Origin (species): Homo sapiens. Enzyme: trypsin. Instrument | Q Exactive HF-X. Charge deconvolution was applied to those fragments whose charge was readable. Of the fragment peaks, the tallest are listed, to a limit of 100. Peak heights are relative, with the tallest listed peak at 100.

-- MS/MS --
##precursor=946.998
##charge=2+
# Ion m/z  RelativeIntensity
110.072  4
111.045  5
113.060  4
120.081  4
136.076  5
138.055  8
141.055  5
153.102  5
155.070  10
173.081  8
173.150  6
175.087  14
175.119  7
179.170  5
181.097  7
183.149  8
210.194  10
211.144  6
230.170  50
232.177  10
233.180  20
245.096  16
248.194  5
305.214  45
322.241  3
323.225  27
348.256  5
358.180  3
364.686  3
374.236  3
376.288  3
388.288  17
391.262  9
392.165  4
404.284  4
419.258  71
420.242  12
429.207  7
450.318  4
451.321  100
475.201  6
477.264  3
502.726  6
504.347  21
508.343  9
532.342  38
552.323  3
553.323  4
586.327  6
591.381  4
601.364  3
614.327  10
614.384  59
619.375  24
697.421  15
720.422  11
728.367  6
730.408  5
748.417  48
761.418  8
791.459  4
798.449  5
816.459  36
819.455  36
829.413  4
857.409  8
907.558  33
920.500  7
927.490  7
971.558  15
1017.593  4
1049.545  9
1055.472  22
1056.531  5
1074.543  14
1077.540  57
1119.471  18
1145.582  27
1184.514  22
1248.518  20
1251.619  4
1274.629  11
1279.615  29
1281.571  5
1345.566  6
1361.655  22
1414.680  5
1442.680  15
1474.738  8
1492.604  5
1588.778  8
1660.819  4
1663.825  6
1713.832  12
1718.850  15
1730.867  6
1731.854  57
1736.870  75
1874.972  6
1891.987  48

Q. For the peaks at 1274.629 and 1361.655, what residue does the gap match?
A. The peaks are 87.026 apart, matching serine (S) with residue mass 87.032.

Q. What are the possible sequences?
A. (tmtpro)-NISEAEEW(ox)YK(tmtpro)
Estimated confidence: very likely, 90%
Close rivals: none found

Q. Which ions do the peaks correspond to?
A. 136.08: Y immonium, 305.21: whole tag, 391.26: a1, 419.26: b1, 451.32: y1, 504.35: a2, 532.34: b2, 591.38: a3, 601.36: b3-H2O, 614.38: y2, 619.38: b3, 720.42: a4, 730.41: b4-H2O, 748.42: b4, 791.46: a5, 798.45: y3-H2O, 816.46: y3, 819.46: b5, 927.49: y4-H2O, 1049.55: a7, 1056.53: y5-H2O, 1074.54: y5, 1077.54: b7, 1145.58: y6, 1251.62: a8, 1274.63: y7, 1279.62: b8, 1361.66: y8, 1414.68: a9, 1442.68: b9, 1474.74: y9

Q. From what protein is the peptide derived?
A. Desmin (DES, P17661), residues 288 to 297.